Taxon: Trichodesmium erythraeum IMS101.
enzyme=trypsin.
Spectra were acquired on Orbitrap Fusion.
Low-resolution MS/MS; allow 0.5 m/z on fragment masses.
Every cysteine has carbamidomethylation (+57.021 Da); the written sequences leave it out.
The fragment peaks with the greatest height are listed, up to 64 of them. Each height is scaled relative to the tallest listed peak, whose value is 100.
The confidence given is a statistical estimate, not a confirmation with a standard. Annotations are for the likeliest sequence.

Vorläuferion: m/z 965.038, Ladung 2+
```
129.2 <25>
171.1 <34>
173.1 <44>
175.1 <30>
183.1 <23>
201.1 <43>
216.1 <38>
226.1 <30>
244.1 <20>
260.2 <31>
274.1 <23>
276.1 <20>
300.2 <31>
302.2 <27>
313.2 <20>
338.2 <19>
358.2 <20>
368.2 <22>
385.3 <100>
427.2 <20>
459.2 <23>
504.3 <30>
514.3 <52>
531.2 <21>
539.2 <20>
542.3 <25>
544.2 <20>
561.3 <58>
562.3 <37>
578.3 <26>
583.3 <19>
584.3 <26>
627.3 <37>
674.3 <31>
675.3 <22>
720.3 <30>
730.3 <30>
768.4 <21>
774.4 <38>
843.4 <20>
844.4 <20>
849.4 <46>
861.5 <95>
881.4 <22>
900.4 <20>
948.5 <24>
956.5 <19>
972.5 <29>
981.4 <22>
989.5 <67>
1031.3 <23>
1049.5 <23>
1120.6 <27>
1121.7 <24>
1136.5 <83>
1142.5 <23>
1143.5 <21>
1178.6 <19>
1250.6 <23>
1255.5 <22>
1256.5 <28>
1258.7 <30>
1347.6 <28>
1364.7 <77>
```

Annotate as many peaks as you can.
y2 +LK	260.2
y4 +PF	504.3
y5 +G	561.3
y6 +L	674.3
y10	1120.6
y13^2+ +MAH	730.3
b2 +GL	171.1
b3 +E	300.2
b11	1142.5
b12 +L	1255.5
y5-NH3	544.2
b6-H2O	583.3
b6-NH3	584.3
a4	385.3
y10 isotope	1121.7
b11 isotope	1143.5

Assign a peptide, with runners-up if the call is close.
GLEIGMAHGYLLLGPFLK (99%)